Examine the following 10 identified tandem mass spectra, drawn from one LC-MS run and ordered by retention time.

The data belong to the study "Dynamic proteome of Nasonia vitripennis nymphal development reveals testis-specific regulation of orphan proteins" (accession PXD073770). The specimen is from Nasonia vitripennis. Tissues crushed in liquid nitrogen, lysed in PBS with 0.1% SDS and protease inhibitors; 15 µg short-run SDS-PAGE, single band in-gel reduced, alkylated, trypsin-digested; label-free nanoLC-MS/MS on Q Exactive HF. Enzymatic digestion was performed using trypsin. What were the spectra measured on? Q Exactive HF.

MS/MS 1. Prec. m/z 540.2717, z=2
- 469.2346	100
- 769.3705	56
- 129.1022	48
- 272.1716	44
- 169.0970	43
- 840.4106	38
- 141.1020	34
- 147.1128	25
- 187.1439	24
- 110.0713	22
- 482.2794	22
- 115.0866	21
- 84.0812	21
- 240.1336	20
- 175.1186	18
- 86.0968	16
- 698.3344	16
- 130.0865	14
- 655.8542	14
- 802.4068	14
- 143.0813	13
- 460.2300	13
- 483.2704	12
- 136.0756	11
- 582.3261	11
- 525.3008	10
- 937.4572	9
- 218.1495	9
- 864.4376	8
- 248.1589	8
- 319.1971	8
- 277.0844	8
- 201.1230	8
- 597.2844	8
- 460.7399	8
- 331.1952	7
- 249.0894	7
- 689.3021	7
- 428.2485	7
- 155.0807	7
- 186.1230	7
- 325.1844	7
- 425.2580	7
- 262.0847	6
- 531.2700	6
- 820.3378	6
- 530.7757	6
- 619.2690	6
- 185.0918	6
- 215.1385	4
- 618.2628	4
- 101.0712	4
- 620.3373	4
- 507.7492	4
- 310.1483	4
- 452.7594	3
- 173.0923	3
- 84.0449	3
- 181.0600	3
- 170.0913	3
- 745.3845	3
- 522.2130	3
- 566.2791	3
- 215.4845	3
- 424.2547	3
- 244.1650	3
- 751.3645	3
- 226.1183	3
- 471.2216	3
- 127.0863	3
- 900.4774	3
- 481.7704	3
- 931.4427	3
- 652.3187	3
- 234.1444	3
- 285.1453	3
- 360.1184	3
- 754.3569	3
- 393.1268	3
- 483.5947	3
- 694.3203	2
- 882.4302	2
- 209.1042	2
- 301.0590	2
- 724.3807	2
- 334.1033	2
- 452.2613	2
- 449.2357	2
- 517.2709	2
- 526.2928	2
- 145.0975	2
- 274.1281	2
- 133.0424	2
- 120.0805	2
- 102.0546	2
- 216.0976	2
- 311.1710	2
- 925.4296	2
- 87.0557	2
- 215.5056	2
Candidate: AAPAATYDATK
Estimated probability: 99%
Also possible: none close
PTMs: none | Chemical formula: C47H74N12O17
What each peak is: 84.0812: immonium K-NH3 | 115.0866: a2 | 129.1022: y1-H2O | 130.0865: y1-NH3 | 136.0756: immonium Y | 143.0813: b2 | 147.1128: y1 | 240.1336: b3 | 248.1589: y2 | 311.1710: b4 | 319.1971: y3 | 460.2300: y9-H2O^2 | 469.2346: y9^2 | 531.2700: precursor-H2O^2 | 597.2844: y5 | 619.2690: int. PAATYD | 698.3344: y6 | 751.3645: y7-H2O | 769.3705: y7 | 840.4106: y8 | 937.4572: y9
Another precursor seems to contribute: NM[+15.9949]MAAC[+57.0215]DPR, 2+, precursor 541.21. Ions: 175.1186: y1 | 262.0847: b2 | 272.1716: y2 | 393.1268: b3 | 618.2628: y5 | 689.3021: y6 | 820.3378: y7

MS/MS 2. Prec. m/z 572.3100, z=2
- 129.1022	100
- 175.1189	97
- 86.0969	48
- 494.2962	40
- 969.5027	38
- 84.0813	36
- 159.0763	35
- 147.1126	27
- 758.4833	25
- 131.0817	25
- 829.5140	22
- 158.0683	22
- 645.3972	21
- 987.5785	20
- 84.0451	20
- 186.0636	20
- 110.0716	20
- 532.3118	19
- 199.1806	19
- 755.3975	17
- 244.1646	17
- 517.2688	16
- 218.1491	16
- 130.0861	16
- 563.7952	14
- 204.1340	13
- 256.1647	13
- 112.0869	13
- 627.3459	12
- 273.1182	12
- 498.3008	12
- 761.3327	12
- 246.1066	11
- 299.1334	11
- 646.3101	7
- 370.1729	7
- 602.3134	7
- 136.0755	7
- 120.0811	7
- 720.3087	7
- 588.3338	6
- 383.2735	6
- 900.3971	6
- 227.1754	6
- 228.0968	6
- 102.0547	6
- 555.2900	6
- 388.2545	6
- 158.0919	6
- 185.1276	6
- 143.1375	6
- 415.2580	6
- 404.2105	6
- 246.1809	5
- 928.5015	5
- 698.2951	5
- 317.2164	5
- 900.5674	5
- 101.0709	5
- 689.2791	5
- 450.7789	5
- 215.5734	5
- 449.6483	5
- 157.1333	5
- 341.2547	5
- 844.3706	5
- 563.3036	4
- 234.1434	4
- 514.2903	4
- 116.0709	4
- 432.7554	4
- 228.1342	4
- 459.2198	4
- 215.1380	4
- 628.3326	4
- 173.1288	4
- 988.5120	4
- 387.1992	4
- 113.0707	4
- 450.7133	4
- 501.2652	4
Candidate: LLRDEGAVDR
Estimated probability: 99%
Also possible: none close
PTMs: none | Chemical formula: C47H82N16O17
What each peak is: 84.0451: immonium E-H2O | 86.0969: immonium L/I | 102.0547: immonium E | 112.0869: immonium R-NH3 | 158.0919: y1-NH3 | 175.1189: y1 | 199.1806: a2 | 227.1754: b2 | 228.1342: int. GAV | 273.1182: y2-NH3 | 383.2735: b3 | 450.7133: y8-NH3^2 | 459.2198: y8^2 | 498.3008: b4 | 517.2688: y5 | 563.3036: precursor-H2O^2 | 563.7952: precursor-NH3^2 | 627.3459: b5 | 646.3101: y6 | 755.3975: b7 | 761.3327: y7 | 900.3971: y8-NH3 | 969.5027: b9

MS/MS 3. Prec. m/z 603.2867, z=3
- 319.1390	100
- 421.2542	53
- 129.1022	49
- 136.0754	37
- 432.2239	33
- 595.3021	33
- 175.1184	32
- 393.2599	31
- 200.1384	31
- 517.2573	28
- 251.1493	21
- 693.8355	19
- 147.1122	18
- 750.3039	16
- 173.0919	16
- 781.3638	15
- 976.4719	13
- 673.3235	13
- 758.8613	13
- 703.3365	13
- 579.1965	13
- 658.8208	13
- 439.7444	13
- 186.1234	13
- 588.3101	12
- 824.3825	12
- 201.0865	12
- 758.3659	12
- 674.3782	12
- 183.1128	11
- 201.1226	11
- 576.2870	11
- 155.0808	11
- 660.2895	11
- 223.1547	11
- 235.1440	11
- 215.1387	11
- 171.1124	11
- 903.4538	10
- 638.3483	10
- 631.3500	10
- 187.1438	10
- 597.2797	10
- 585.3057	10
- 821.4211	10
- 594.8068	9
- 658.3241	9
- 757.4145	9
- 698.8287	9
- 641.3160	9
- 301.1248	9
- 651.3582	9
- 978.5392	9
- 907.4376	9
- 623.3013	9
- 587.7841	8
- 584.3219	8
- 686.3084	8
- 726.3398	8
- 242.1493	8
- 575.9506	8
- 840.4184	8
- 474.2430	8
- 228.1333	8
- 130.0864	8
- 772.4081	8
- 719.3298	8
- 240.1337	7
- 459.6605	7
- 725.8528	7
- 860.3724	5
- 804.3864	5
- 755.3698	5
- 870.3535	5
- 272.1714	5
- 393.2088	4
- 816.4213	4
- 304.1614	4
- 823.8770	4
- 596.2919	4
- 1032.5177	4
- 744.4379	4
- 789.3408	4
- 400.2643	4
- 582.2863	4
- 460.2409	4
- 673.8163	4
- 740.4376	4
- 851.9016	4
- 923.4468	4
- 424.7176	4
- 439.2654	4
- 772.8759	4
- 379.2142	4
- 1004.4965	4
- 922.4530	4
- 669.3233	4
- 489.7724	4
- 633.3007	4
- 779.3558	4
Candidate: EAYVHQC[+57.0215]VM[+15.9949]EELKR
Estimated probability: 90%
Also possible: none close
PTMs: carbamidomethylation on C7 and oxidation on M9 | Chemical formula: C76H122N22O25S2
What each peak is: 136.0754: immonium Y | 173.0919: a2 | 175.1184: y1 | 200.1384: y3-NH3^2 | 201.0865: b2 | 597.2797: precursor-H2O^3 | 673.3235: y10^2 | 674.3782: y5 | 757.4145: y6-CH4SO | 804.3864: y12^2 | 821.4211: y6 | 870.3535: b7-H2O | 903.4538: y7-NH3

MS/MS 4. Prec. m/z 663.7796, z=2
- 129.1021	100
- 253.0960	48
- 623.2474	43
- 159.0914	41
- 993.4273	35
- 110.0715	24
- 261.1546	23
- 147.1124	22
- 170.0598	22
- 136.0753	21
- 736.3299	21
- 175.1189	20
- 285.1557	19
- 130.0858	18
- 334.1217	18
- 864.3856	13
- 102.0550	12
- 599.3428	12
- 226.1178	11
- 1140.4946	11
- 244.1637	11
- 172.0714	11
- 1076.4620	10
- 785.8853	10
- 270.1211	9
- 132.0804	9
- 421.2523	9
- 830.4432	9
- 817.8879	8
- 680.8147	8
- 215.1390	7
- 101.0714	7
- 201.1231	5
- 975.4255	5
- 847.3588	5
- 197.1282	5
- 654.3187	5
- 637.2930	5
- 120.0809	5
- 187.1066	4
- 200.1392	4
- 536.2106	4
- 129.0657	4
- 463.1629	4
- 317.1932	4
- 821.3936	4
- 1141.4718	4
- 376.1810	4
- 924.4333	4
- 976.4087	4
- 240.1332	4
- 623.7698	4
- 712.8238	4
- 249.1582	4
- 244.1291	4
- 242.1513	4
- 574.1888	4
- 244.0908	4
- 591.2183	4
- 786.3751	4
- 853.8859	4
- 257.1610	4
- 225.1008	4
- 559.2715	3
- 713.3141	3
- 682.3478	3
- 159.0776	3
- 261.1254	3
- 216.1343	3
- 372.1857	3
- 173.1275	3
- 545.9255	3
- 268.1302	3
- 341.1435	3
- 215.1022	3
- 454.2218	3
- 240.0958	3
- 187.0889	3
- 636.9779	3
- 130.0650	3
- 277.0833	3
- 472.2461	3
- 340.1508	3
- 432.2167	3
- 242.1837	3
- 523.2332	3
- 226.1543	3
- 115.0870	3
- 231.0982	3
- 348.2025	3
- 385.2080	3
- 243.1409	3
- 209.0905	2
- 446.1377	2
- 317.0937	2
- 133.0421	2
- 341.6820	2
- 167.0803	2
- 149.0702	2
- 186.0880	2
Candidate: WM[+15.9949]EQISC[+57.0215]DNK
Estimated probability: 99%
Also possible: none close
PTMs: oxidation on M2 and carbamidomethylation on C7 | Chemical formula: C54H83N15O20S2
What each peak is: 101.0714: immonium Q | 102.0550: immonium E | 129.1021: y1-H2O | 130.0858: y1-NH3 | 133.0421: immonium C(cam) | 147.1124: y1 | 159.0914: immonium W | 244.1291: y2-NH3 | 261.1546: y2 | 270.1211: b2-CH4SO | 334.1217: b2 | 376.1810: y3 | 463.1629: b3 | 536.2106: y4 | 574.1888: b4-NH3 | 591.2183: b4 | 623.2474: y5 | 736.3299: y6 | 847.3588: y7-NH3 | 864.3856: y7 | 975.4255: y8-H2O | 976.4087: y8-NH3 | 993.4273: y8 | 1076.4620: y9-CH4SO

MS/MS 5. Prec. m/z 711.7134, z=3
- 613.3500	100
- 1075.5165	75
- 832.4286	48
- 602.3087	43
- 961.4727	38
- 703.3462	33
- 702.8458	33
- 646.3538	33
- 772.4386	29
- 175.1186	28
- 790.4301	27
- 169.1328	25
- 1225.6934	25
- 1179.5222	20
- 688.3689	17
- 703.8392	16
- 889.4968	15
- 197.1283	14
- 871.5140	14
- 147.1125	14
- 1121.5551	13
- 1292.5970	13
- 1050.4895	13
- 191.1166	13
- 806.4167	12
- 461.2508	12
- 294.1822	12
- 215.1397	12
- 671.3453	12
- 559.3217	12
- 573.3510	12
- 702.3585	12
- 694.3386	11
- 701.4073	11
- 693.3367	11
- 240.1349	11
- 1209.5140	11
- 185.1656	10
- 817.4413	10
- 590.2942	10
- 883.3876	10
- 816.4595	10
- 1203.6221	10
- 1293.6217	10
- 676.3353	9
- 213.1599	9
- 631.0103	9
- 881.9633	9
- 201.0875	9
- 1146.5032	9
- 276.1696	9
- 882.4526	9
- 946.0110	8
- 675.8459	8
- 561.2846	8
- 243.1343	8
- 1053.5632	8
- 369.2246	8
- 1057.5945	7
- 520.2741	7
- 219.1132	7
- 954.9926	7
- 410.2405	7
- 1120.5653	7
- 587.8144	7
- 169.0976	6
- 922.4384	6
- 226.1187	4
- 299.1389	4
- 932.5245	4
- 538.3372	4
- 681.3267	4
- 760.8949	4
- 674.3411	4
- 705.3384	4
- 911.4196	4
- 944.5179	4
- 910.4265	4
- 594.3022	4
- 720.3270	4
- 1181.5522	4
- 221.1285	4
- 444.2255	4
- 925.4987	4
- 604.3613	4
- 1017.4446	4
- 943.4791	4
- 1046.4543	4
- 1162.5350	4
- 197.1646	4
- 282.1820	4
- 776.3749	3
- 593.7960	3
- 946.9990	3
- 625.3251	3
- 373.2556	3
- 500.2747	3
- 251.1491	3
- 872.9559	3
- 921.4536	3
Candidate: IEKEIQDSTSLVGEKESLK
Estimated probability: 99%
Also possible: none close
PTMs: none | Chemical formula: C91H157N23O35
What each peak is: 147.1125: y1 | 215.1397: a2 | 243.1343: b2 | 500.2747: b4 | 604.3613: y5 | 613.3500: b5 | 631.0103: y17^3 | 760.8949: y14^2 | 790.4301: y7 | 817.4413: y15^2 | 872.9559: y16-H2O^2 | 881.9633: y16^2 | 889.4968: y8 | 943.4791: b8 | 946.0110: y17^2

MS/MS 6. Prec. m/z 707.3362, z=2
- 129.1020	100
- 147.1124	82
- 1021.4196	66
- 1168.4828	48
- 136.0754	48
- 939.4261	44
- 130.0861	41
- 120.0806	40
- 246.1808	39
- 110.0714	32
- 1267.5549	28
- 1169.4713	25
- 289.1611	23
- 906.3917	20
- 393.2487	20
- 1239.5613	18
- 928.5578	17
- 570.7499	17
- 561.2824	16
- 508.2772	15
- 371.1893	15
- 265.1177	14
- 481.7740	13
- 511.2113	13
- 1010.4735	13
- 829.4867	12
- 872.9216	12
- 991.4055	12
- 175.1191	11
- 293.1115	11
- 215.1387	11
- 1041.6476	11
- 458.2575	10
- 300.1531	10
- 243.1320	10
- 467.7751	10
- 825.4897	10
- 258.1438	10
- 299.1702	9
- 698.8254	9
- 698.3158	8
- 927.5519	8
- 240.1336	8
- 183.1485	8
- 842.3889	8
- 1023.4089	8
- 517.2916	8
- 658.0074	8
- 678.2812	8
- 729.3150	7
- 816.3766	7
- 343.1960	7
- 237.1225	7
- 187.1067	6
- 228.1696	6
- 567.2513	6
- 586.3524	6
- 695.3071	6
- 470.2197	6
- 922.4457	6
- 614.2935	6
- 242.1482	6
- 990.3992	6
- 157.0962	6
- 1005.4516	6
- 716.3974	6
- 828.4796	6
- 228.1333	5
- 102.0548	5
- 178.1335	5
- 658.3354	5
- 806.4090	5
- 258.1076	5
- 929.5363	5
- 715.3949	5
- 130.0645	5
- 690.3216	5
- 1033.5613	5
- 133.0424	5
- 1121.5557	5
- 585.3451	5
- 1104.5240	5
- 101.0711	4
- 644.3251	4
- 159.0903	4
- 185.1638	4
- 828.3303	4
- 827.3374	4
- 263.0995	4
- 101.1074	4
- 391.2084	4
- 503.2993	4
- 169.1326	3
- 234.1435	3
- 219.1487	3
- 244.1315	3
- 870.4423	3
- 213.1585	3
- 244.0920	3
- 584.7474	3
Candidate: YEGGRDLDDFVK
Estimated probability: 99%
Also possible: none close
PTMs: none | Chemical formula: C62H92N16O22
What each peak is: 101.1074: immonium K | 102.0548: immonium E | 120.0806: immonium F | 129.1020: y1-H2O | 130.0861: y1-NH3 | 136.0754: immonium Y | 147.1124: y1 | 228.1696: y2-H2O | 244.0920: int. EGG | 246.1808: y2 | 263.0995: int. DF | 265.1177: a2 | 293.1115: b2 | 393.2487: y3 | 508.2772: y4 | 511.2113: b9^2 | 561.2824: y10^2 | 584.7474: b10^2 | 678.2812: b6 | 698.8254: precursor-NH3^2 | 906.3917: b8 | 1021.4196: b9 | 1104.5240: y10-NH3 | 1121.5557: y10 | 1168.4828: b10 | 1239.5613: a11 | 1267.5549: b11

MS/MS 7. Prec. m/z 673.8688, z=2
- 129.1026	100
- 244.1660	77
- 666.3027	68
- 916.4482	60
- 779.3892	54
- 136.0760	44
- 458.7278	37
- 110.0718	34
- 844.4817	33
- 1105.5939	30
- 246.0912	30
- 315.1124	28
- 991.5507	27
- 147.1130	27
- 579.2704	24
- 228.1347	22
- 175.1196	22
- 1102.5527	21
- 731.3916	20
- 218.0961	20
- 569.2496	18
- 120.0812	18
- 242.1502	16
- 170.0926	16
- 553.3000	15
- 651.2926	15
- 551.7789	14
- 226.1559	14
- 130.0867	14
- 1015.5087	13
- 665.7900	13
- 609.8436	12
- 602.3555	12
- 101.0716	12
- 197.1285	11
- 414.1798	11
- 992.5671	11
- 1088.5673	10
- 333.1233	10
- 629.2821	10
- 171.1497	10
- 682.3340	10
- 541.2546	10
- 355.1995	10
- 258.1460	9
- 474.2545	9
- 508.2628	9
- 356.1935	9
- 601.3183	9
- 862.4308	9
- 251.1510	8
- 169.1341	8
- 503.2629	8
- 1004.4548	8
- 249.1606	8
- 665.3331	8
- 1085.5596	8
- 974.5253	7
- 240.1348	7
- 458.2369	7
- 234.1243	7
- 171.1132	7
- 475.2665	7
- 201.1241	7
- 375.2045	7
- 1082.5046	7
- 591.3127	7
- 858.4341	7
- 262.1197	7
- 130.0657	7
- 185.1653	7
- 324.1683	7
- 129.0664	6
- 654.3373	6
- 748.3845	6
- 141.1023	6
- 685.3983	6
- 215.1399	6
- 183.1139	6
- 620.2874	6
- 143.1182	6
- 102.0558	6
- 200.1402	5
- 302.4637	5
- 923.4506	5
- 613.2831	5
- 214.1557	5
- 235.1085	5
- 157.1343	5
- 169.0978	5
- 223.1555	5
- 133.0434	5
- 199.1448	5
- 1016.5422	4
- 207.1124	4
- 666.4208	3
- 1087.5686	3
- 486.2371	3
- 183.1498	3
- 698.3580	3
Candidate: GAINFLEKTEPK
Estimated probability: 99%
Also possible: none close
PTMs: none | Chemical formula: C61H99N15O19
What each peak is: 101.0716: a2 | 102.0558: immonium E | 120.0812: immonium F | 129.0664: b2 | 129.1026: y1-H2O | 130.0867: y1-NH3 | 147.1130: y1 | 214.1557: a3 | 226.1559: y2-H2O | 242.1502: b3 | 244.1660: y2 | 355.1995: y3-H2O | 356.1935: b4 | 375.2045: int. INF | 474.2545: y4 | 475.2665: a5 | 486.2371: b5-NH3 | 503.2629: b5 | 553.3000: y9^2 | 602.3555: y5 | 609.8436: y10^2 | 731.3916: y6 | 844.4817: y7 | 974.5253: b9 | 991.5507: y8 | 1085.5596: b10-H2O | 1088.5673: y9-NH3 | 1105.5939: y9
Another precursor seems to contribute: NMSVHLSPC[+57.0215]FR, 2+, precursor 674.32. Ions: 175.1196: y1 | 246.0912: b2 | 333.1233: b3 | 569.2496: b5 | 579.2704: y4 | 666.3027: y5 | 682.3340: b6 | 779.3892: y6 | 916.4482: y7 | 1102.5527: y9

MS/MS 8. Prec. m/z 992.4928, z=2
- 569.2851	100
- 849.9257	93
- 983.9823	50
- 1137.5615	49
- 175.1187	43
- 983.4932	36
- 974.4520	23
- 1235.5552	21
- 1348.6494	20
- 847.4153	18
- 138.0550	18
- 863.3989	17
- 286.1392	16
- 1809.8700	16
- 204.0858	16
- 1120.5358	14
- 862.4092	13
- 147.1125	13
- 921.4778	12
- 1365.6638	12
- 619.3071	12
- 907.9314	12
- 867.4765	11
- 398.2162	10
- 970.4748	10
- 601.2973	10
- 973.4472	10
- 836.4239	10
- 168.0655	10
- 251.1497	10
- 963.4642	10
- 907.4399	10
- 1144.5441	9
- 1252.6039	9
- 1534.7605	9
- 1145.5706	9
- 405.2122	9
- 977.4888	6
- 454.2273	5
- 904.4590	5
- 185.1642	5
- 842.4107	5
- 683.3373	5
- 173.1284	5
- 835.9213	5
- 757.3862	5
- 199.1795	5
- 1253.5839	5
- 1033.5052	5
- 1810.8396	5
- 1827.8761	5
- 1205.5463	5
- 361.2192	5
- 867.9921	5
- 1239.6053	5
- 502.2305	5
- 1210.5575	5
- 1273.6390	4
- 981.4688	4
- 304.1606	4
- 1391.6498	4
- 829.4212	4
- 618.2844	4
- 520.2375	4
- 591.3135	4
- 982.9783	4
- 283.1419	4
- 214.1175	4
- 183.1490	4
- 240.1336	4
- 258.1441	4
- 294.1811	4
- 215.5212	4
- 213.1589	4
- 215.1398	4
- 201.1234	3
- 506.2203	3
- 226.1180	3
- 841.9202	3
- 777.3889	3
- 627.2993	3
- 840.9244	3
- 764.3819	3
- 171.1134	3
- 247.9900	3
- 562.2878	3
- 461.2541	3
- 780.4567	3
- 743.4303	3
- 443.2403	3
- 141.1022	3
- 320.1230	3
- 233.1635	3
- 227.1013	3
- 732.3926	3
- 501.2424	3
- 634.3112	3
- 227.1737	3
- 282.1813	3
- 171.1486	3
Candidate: LGDFSVIDSEFSNIRER
Estimated probability: 99%
Also possible: none close
PTMs: none | Chemical formula: C86H134N24O30
What each peak is: 171.1134: b2 | 175.1187: y1 | 185.1642: int. VI-CO | 213.1589: int. VI | 258.1441: a3 | 286.1392: b3 | 304.1606: y2 | 320.1230: int. GDF | 443.2403: y3-NH3 | 502.2305: b5-H2O | 520.2375: b5 | 569.2851: y9^2 | 591.3135: a6 | 601.2973: b6-H2O | 618.2844: y10-NH3^2 | 619.3071: b6 | 683.3373: y11^2 | 732.3926: b7 | 757.3862: y6-NH3 | 829.4212: b8-H2O | 840.9244: b15^2 | 847.4153: b8 | 849.9257: y14^2 | 904.4590: y7-NH3 | 907.4399: y15^2 | 921.4778: y7 | 983.4932: precursor-H2O^2 | 983.9823: precursor-NH3^2 | 1033.5052: y8-NH3 | 1120.5358: y9-NH3 | 1137.5615: y9 | 1210.5575: b11 | 1235.5552: y10-NH3 | 1252.6039: y10 | 1348.6494: y11-NH3 | 1365.6638: y11 | 1534.7605: y13-NH3 | 1809.8700: b16

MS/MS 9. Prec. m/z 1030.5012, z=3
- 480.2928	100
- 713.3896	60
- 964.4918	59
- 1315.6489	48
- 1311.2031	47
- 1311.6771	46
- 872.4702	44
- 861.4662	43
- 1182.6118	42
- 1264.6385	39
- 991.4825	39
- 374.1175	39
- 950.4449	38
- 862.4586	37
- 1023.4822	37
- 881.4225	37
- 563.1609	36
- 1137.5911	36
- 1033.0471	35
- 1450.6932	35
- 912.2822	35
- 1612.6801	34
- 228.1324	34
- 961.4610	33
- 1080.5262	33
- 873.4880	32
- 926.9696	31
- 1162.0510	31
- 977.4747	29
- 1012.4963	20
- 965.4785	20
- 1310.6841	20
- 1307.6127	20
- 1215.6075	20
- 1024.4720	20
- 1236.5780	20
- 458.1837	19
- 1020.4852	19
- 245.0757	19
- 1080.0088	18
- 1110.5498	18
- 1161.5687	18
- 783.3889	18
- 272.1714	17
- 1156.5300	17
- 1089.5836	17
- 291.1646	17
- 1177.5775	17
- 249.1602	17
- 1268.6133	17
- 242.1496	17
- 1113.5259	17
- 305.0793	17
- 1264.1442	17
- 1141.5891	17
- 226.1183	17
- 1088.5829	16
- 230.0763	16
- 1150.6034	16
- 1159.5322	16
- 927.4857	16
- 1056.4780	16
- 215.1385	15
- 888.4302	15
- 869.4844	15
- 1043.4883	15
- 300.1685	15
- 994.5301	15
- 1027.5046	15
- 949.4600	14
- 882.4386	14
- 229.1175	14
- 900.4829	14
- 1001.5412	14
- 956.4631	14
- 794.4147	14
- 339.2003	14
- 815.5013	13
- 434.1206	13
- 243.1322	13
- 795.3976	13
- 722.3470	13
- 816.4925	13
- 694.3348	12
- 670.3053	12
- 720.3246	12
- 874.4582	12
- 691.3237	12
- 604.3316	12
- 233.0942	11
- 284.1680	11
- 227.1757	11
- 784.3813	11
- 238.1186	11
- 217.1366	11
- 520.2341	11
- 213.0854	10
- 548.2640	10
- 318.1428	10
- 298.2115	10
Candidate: [+42.0106]-M[+15.9949]DEEYDAIVLGTGLKEC[+57.0215]ILSGM[+15.9949]LSVSGK
Estimated probability: 90%
Also possible: none close
PTMs: acetylation on the N-terminus, oxidation on M1, carbamidomethylation on C17 and oxidation on M22 | Chemical formula: C131H217N31O48S3
What each peak is: 291.1646: y3 | 305.0793: b2 | 434.1206: b3 | 563.1609: b4 | 794.4147: y8 | 881.4225: y9 | 912.2822: b7 | 926.9696: y18^2 | 977.4747: y10-NH3 | 994.5301: y10 | 1024.4720: precursor-H2O^3 | 1033.0471: y20^2 | 1089.5836: y21^2 | 1182.6118: y23^2 | 1264.1442: y24^2 | 1264.6385: y24^2 13C | 1450.6932: y27^2

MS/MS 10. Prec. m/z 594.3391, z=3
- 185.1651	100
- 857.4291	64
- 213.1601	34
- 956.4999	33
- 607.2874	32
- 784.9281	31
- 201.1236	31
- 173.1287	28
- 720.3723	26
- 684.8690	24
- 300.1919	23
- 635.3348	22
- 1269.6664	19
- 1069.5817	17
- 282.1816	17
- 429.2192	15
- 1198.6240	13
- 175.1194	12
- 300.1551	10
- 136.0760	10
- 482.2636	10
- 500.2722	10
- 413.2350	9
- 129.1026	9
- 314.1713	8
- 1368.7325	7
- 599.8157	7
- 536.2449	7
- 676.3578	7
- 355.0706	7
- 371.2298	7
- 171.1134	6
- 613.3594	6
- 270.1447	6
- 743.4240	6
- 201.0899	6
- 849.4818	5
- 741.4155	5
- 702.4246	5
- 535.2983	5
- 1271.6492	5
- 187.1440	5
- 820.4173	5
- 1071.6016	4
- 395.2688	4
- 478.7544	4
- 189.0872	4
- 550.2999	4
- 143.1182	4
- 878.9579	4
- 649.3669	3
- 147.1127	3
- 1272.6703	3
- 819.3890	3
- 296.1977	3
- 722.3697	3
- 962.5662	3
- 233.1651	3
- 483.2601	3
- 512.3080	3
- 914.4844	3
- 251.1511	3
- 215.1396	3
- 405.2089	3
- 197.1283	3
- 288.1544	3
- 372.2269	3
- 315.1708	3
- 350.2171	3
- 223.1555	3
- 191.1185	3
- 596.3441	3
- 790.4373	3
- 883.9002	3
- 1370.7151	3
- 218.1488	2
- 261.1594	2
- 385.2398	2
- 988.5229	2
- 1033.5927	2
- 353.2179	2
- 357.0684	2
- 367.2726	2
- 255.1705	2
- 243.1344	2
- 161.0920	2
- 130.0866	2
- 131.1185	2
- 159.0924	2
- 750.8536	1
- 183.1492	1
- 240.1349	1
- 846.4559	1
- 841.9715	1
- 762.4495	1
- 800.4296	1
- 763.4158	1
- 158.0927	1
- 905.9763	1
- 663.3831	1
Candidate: VISIVAELVHIAMTER
Estimated probability: 99%
Also possible: none close
PTMs: none | Chemical formula: C79H137N21O23S
What each peak is: 143.1182: int. VA-CO | 158.0927: y1-NH3 | 171.1134: int. VA | 173.1287: int. IS-CO | 175.1194: y1 | 185.1651: a2 | 201.1236: int. IS | 213.1601: b2 | 215.1396: int. EL-CO | 223.1555: int. HI-CO | 243.1344: int. EL | 251.1511: int. HI | 282.1816: b3-H2O | 300.1551: int. VAE | 300.1919: b3 | 314.1713: int. AEL | 350.2171: int. LVH | 371.2298: int. SIVA | 395.2688: b4-H2O | 405.2089: y3 | 429.2192: y7^2 | 478.7544: y8^2 | 535.2983: y9^2 | 536.2449: y4 | 599.8157: y10^2 | 607.2874: y5 | 635.3348: y11^2 | 676.3578: y12-NH3^2 | 684.8690: y12^2 | 720.3723: y6 | 741.4155: y13^2 | 784.9281: y14^2 | 857.4291: y7 | 956.4999: y8 | 1069.5817: y9 | 1198.6240: y10 | 1269.6664: y11 | 1368.7325: y12